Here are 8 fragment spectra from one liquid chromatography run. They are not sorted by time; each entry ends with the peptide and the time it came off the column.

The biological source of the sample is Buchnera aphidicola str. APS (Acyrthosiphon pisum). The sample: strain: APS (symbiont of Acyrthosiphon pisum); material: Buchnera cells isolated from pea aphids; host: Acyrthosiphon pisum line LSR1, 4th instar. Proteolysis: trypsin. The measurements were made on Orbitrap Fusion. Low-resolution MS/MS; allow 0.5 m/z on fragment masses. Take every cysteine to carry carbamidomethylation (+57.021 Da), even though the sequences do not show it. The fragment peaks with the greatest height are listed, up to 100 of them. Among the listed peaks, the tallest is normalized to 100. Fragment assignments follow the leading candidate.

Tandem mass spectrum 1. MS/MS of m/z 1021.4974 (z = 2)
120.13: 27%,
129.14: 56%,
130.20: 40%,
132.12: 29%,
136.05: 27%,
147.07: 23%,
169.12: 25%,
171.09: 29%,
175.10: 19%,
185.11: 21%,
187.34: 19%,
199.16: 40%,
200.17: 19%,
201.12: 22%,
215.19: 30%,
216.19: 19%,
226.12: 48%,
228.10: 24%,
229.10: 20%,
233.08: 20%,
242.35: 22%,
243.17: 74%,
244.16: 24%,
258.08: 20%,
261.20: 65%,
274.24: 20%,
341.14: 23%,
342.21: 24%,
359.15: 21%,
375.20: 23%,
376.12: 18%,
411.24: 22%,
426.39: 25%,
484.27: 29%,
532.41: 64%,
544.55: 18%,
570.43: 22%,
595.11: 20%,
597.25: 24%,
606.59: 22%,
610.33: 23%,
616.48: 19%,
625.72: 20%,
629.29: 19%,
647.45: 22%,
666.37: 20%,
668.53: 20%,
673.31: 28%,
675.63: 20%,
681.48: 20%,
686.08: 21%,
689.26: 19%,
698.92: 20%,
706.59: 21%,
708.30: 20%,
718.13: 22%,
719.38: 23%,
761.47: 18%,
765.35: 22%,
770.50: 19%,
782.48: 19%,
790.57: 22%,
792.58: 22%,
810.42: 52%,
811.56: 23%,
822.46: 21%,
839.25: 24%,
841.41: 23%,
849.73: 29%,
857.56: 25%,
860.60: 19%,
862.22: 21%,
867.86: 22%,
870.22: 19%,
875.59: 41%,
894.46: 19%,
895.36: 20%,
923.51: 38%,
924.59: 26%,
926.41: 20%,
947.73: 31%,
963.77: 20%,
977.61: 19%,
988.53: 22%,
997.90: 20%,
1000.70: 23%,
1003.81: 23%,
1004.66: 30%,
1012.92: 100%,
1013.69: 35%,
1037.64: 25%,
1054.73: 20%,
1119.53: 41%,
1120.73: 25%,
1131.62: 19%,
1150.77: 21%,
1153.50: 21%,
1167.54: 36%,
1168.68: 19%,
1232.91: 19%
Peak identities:
  147.07 y1
  261.20 y2
  532.41 y5
  647.45 y6
  875.59 y8
  988.53 y9
  1119.53 y10
  243.17 b2
  673.31 b6
  810.42 b7
  923.51 b8
  1167.54 b10
  129.14 y1-H2O
  226.12 b2-NH3
  215.19 a2
  782.48 a7
  1012.92 precursor-H2O(2+)
  811.56 b7 13C
  924.59 b8 13C
  1168.68 b10 13C
Proposed peptide: NQSDIDHIMIDLDGTINK
Estimated confidence: high, 99%
tR = 43.2 min

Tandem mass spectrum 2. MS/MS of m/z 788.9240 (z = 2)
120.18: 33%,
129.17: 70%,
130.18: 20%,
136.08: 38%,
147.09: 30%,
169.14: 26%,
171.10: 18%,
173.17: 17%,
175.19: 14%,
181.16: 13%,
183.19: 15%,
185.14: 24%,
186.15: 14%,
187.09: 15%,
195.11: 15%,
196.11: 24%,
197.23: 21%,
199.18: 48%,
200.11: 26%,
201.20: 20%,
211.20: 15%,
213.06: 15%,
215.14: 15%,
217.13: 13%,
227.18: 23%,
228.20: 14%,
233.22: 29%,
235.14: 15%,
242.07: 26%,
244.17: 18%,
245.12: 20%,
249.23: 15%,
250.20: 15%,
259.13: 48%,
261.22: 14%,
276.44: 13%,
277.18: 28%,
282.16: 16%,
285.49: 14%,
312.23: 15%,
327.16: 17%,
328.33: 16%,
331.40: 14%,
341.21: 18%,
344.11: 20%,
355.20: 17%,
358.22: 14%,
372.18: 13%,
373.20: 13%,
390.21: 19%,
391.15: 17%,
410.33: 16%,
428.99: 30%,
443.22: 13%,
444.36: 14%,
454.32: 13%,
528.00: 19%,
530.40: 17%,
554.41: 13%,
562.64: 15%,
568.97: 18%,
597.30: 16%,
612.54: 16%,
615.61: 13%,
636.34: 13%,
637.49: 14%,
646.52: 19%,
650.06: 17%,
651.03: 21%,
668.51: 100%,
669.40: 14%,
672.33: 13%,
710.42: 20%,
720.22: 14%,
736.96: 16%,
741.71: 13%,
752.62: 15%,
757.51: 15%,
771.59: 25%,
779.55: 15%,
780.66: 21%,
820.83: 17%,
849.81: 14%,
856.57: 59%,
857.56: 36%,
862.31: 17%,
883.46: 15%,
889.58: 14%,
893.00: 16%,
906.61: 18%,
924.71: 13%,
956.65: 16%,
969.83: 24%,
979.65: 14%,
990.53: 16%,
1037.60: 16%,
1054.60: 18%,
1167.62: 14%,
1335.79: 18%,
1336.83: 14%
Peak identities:
  147.09 y1
  1167.62 y9
  668.51 y11(2+)
  242.07 b2
  410.33 b4
  129.17 y1-H2O
  390.21 y3-H2O or y6(2+)
  120.18 immonium F
Proposed peptide: KLPAIQM[Oxidation]LEENFK
Estimated confidence: high, 98%
tR = 35.6 min

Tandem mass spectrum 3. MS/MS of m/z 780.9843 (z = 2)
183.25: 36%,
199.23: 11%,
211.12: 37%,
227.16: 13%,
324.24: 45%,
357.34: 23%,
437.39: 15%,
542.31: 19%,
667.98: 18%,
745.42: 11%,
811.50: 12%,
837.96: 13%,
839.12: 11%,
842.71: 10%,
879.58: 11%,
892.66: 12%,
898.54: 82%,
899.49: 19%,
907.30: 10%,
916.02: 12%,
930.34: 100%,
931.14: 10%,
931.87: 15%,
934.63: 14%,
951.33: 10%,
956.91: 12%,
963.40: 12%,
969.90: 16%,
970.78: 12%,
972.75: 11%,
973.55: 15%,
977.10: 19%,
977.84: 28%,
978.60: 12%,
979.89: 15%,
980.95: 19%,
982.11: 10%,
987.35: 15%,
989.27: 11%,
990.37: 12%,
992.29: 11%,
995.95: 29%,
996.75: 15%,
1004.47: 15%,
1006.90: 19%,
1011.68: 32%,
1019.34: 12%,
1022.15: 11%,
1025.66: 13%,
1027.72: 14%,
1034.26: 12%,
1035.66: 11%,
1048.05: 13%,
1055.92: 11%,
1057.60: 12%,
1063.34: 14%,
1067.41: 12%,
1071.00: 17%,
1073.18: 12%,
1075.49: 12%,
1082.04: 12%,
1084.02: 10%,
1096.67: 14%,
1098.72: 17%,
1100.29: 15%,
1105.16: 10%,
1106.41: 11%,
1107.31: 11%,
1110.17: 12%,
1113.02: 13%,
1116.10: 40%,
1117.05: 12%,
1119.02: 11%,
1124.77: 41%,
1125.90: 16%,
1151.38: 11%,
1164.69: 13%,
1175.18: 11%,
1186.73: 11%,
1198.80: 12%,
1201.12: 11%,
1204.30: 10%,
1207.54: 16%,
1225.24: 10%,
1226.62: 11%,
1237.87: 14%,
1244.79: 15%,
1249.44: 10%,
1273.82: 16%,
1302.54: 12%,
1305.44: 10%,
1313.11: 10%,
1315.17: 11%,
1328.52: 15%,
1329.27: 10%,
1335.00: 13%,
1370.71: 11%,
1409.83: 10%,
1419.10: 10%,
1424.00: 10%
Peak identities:
  357.34 y3
  898.54 y8
  1011.68 y9
  1124.77 y10
  1237.87 y11
  1335.00 y12
  667.98 y12(2+)
  227.16 b2
  324.24 b3
  437.39 b4
  199.23 a2
  899.49 y8 13C
  1125.90 y10 13C
Proposed peptide: ILPIIIPDTLDPIK
Estimated confidence: high, 99%
tR = 52.2 min

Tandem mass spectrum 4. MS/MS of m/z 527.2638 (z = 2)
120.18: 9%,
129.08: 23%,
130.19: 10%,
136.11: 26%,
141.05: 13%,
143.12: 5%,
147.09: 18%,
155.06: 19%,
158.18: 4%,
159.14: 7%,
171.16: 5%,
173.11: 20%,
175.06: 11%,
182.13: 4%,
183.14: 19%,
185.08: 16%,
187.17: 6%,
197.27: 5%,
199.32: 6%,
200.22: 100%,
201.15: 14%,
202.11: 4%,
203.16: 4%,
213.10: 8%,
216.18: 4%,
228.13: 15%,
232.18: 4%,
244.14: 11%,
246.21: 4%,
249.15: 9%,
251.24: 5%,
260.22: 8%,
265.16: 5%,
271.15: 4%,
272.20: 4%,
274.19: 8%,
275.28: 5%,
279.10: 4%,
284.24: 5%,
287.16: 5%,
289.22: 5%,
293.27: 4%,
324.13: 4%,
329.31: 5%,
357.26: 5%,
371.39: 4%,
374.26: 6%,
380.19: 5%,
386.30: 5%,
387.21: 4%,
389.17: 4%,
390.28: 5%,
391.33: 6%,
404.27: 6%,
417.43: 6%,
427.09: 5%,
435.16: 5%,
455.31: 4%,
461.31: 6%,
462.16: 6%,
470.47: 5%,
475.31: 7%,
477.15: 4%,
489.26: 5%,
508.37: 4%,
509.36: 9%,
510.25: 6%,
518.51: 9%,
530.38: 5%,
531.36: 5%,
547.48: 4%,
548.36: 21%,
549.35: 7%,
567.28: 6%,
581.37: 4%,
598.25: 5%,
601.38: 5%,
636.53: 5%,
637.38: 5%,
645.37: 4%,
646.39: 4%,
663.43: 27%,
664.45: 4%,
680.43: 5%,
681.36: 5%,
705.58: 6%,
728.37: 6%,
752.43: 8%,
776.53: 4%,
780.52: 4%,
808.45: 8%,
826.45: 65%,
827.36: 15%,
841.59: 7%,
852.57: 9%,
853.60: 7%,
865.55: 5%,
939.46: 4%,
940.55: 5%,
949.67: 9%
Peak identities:
  147.09 y1
  260.22 y2
  461.31 y4
  548.36 y5
  663.43 y6
  826.45 y7
  939.46 y8
  228.13 b2
  391.33 b3
  680.43 b6
  129.08 y1-H2O
  357.26 y3-NH3
  530.38 y5-H2O
  531.36 y5-NH3
  645.37 y6-H2O
  646.39 y6-NH3
  808.45 y7-H2O
  489.26 b4-NH3
  200.22 a2
  518.51 precursor-H2O(2+)
  136.11 immonium Y
  549.35 y5 13C
  664.45 y6 13C
  827.36 y7 13C
Proposed peptide: NIYDSSNIK
Estimated confidence: high, 99%
tR = 19.5 min

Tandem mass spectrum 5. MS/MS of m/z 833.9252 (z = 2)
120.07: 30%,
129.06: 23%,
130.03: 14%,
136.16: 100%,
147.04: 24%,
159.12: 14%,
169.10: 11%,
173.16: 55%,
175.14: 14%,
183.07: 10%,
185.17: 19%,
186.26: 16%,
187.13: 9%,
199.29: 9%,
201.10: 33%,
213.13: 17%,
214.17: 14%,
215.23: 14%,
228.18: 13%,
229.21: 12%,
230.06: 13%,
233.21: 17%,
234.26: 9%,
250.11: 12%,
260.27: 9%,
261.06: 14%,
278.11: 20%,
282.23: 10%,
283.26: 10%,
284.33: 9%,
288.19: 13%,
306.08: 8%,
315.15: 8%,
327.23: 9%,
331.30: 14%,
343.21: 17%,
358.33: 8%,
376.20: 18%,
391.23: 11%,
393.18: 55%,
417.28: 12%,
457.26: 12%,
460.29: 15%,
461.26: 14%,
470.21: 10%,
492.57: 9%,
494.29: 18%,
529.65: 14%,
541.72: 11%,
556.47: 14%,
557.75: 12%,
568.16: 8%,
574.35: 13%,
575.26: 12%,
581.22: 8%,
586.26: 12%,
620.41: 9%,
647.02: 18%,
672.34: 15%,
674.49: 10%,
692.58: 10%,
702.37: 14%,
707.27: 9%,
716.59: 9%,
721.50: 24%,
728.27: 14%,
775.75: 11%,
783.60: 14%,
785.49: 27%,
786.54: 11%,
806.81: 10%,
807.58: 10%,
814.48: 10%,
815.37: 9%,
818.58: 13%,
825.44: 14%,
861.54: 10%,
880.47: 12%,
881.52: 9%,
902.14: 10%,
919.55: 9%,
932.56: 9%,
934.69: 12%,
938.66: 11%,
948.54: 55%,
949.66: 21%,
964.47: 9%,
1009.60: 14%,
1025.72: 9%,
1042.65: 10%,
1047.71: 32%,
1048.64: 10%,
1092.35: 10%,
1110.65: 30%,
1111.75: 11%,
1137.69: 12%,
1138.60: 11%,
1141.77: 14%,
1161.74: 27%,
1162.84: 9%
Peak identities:
  147.04 y1
  260.27 y2
  331.30 y3
  460.29 y4
  574.35 y5
  721.50 y6
  948.54 y8
  1047.71 y9
  1161.74 y10
  278.11 b2
  393.18 b3
  620.41 b5
  261.06 b2-NH3
  376.20 b3-NH3
  702.37 b6-NH3
  814.48 b7-H2O
  250.11 a2
  120.07 immonium F
  949.66 y8 13C
  1048.64 y9 13C
  1162.84 y10 13C
Proposed peptide: YNDLNVLNFNEAIK
Estimated confidence: high, 99%
tR = 42.8 min

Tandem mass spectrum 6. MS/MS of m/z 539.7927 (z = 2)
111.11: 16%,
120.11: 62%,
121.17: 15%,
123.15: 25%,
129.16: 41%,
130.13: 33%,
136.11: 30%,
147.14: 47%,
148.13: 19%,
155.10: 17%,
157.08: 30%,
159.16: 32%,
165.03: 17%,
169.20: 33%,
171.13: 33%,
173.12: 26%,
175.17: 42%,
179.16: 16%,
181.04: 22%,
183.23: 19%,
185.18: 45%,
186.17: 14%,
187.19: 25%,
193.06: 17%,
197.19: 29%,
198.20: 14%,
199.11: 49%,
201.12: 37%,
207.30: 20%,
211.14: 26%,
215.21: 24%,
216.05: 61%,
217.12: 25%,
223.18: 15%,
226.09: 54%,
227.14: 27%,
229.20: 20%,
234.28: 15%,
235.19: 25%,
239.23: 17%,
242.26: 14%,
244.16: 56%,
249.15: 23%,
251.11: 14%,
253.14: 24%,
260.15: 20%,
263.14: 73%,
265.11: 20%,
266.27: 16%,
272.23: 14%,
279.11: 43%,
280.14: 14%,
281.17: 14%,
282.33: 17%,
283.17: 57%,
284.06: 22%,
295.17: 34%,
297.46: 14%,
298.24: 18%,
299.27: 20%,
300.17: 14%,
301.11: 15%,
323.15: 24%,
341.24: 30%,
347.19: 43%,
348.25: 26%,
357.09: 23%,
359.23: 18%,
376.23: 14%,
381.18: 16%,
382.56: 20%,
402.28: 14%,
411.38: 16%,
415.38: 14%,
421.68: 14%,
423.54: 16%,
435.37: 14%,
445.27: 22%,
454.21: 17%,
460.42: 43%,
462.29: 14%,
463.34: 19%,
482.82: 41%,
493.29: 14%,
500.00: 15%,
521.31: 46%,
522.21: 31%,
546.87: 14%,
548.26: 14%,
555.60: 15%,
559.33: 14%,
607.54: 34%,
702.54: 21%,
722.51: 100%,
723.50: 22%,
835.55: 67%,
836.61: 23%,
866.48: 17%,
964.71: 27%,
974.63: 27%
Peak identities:
  147.14 y1
  260.15 y2
  347.19 y3
  460.42 y4
  607.54 y5
  722.51 y6
  835.55 y7
  964.71 y8
  482.82 y8(2+)
  244.16 b2
  357.09 b3
  129.16 y1-H2O
  242.26 y2-H2O
  226.09 b2-H2O
  454.21 b4-H2O
  216.05 a2
  120.11 immonium F
  723.50 y6 13C
  836.61 y7 13C
Proposed peptide: NEIDFLSLK
Estimated confidence: high, 99%
tR = 40.0 min

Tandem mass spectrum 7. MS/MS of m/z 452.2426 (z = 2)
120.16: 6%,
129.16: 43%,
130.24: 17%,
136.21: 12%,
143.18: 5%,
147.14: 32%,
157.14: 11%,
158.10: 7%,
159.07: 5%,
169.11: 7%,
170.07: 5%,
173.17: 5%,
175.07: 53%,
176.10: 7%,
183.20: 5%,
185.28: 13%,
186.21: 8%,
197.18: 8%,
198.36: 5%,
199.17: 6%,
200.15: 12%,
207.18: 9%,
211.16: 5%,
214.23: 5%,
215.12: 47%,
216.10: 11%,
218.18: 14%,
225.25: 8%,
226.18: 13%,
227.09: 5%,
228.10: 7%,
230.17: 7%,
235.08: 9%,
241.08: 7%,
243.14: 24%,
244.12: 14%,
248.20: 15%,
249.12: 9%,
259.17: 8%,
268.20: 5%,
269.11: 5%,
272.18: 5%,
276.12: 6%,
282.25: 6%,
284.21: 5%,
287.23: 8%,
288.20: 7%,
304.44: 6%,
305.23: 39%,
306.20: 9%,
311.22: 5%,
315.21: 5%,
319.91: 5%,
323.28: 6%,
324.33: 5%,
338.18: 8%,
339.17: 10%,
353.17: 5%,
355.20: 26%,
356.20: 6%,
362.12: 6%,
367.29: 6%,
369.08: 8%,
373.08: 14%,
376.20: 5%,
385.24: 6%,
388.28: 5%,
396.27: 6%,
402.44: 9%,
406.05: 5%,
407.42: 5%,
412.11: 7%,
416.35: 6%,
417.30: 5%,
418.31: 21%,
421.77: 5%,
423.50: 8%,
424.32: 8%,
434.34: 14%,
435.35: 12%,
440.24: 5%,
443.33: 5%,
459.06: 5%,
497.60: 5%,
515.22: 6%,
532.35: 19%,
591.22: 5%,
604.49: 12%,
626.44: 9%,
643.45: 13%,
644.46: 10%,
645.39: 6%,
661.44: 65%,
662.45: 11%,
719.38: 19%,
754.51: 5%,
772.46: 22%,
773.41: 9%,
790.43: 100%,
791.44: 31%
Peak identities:
  147.14 y1
  248.20 y2
  305.23 y3
  418.31 y4
  532.35 y5
  661.44 y6
  790.43 y7
  243.14 b2
  129.16 y1-H2O
  230.17 y2-H2O
  287.23 y3-H2O
  772.46 y7-H2O
  225.25 b2-H2O
  215.12 a2
  662.45 y6 13C
  791.44 y7 13C
Proposed peptide: IEENLGTK
Estimated confidence: high, 99%
tR = 14.2 min

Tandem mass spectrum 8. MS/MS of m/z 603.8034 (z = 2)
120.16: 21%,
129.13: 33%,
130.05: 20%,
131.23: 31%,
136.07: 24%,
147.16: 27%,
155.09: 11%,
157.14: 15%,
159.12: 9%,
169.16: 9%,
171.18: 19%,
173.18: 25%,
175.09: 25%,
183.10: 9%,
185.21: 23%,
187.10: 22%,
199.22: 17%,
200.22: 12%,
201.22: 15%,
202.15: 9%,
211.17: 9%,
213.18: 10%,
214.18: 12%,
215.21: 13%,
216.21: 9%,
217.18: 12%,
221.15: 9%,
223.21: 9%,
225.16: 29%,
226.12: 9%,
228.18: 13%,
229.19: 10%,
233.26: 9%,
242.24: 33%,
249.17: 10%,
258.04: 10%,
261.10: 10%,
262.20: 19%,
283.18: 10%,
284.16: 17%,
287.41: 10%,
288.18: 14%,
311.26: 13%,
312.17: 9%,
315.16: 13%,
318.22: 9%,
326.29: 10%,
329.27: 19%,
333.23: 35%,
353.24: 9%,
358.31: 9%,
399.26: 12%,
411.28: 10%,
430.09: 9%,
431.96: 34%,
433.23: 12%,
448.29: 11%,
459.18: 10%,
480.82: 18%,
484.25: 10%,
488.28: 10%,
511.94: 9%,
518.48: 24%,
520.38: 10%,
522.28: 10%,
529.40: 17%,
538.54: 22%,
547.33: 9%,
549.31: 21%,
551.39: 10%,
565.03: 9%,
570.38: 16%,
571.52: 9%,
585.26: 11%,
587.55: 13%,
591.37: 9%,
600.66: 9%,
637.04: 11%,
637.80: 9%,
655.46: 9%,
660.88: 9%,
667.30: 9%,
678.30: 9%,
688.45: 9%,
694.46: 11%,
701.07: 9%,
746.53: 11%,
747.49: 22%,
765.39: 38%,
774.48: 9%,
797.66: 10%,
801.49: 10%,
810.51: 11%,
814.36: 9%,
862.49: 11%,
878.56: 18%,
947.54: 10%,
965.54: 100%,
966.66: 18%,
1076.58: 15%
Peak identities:
  147.16 y1
  333.23 y2
  448.29 y3
  549.31 y4
  678.30 y5
  765.39 y6
  878.56 y7
  965.54 y8
  242.24 b2
  329.27 b3
  529.40 b5
  129.13 y1-H2O
  947.54 y8-H2O
  1076.58 y9-NH3
  225.16 b2-NH3
  311.26 b3-H2O
  214.18 a2
  159.12 immonium W
  966.66 y8 13C
Proposed peptide: IQSLSETDWK
Estimated confidence: high, 99%
tR = 27.3 min